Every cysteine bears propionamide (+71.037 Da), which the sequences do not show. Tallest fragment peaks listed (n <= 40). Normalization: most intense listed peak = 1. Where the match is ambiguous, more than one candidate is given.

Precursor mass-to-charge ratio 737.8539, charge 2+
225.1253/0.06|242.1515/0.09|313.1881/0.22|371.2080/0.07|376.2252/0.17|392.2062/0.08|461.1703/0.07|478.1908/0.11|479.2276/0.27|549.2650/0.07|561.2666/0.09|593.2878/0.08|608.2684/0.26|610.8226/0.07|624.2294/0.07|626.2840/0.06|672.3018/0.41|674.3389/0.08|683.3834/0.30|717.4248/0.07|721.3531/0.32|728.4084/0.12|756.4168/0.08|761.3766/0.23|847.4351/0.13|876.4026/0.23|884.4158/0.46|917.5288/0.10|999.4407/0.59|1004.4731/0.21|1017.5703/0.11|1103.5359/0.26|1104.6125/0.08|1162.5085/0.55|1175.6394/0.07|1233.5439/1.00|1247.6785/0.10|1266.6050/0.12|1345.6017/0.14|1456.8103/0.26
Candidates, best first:
1) IQAYDYLECSAK - 99%
Modifications: only the fixed ones | Bonds covered: 7 of 11 | Organism: Homo sapiens | Neutral mass: 1473.693 Da
Explained peaks: y4 479.2276, y5 608.2684, y6 721.3531, y7 884.4158, y8 999.4407, y9 1162.5085, y10 1233.5439, b2 242.1515, b3 313.1881, y11-H2O²⁺ 672.3018, b2-NH3 225.1253, int. QAYD 478.1908

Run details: This sample is of Homo sapiens origin. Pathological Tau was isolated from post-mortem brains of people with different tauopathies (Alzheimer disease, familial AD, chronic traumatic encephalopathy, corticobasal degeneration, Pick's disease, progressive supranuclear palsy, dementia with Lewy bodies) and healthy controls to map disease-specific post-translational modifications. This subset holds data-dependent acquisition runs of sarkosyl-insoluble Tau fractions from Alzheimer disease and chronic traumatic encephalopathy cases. Sample details: material: cerebral cortex; clinical group: Alzheimer disease; extract: sarkosyl-insoluble fraction. Digested with trypsin. Tandem mass spectra were obtained on timsTOF Pro.